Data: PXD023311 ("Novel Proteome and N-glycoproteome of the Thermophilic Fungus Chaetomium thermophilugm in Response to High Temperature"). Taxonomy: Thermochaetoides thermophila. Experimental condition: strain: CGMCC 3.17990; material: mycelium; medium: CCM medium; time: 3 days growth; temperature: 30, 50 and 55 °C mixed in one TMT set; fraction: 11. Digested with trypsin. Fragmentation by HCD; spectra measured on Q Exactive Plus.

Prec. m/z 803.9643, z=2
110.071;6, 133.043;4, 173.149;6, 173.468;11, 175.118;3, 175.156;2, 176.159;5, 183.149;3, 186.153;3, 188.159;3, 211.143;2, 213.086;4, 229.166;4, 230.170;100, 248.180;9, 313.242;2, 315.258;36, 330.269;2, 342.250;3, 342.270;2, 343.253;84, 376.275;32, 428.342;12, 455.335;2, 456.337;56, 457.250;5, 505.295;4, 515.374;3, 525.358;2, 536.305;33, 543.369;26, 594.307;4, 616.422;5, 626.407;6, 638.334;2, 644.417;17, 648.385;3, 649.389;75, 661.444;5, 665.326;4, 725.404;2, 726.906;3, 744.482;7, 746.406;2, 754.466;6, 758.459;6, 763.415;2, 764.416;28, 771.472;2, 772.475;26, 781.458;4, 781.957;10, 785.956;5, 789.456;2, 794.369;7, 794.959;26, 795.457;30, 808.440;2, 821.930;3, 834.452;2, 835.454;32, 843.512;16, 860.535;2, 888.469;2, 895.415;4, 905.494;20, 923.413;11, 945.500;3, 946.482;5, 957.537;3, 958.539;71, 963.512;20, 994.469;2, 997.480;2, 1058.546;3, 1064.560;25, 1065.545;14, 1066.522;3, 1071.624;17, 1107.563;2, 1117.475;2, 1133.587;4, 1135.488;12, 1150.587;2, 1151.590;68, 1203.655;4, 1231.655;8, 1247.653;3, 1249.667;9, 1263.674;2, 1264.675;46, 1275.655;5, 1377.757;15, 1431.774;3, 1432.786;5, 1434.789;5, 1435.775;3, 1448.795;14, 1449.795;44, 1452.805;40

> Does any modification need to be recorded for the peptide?
Yes, the peptide is modified: a TMT 6/10/11-plex tag on the N-terminus, carbamidomethylation on C9 and a TMT 6/10/11-plex tag on K10.

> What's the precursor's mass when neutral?
1605.914 Da, from (m/z − 1.00728) × 2.

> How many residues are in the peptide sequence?
Number of residues: 10.

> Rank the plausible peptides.
[TMT6plex]-LISTQADLC[Carbamidomethyl]K[TMT6plex]
Certainty: 99%

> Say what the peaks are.
376.275: y1, 536.305: y2, 649.389: y3, 764.416: y4, 835.454: y5, 963.512: y6, 1064.560: y7, 1151.590: y8, 1264.675: y9, 343.253: b1, 456.337: b2, 543.369: b3, 644.417: b4, 772.475: b5, 843.512: b6, 958.539: b7, 1071.624: b8, 1231.655: b9, 746.406: y4-H2O, 945.500: y6-H2O, 946.482: y6-NH3, 1133.587: y8-H2O, 1247.653: y9-NH3, 525.358: b3-H2O, 626.407: b4-H2O, 754.466: b5-H2O, 315.258: a1, 428.342: a2, 515.374: a3, 616.422: a4, 744.482: a5, 1203.655: a9, 794.959: precursor-H2O^2+, 795.457: precursor-NH3^2+, 133.043: imm. C(cam), 230.170: tag ion

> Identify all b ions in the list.
b1, b2, b3, b4, b5, b6, b7, b8 and b9.

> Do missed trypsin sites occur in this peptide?
The peptide contains none.

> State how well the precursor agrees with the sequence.
Referenced to the computed m/z of 803.9656, the error is -1.6 ppm.

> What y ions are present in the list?
y1, y2, y3, y4, y5, y6, y7, y8 and y9.